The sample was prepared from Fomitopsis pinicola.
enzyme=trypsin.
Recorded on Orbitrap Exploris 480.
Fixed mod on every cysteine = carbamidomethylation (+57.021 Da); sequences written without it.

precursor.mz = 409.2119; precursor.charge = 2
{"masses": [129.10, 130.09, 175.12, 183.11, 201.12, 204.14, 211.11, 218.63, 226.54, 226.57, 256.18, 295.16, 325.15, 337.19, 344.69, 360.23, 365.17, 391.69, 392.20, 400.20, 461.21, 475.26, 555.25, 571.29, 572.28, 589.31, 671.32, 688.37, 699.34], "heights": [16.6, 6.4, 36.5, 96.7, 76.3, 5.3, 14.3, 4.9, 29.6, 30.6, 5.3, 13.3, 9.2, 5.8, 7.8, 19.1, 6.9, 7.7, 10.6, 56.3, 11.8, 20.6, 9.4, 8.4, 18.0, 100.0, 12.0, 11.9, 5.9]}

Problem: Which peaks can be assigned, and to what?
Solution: y2 (204.14) | y3 (360.23) | y4 (475.26) | y5 (589.31) | y5++ (295.16) | y6 (688.37) | y6++ (344.69) | b6 (671.32) | y1-H2O (129.10) | y1-NH3 (130.09) | y5-H2O (571.29) | y5-NH3 (572.28) | b2-H2O (211.11) | b3-H2O (325.15) | a2 (201.12) | prec-H2O++ (400.20)

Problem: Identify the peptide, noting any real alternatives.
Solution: EVNDRGK, near certain

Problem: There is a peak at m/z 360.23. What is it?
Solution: m/z 360.23 corresponds to y3, i.e. the last 3 residues (RGK), charge 1+.

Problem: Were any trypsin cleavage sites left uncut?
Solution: 1: after R5.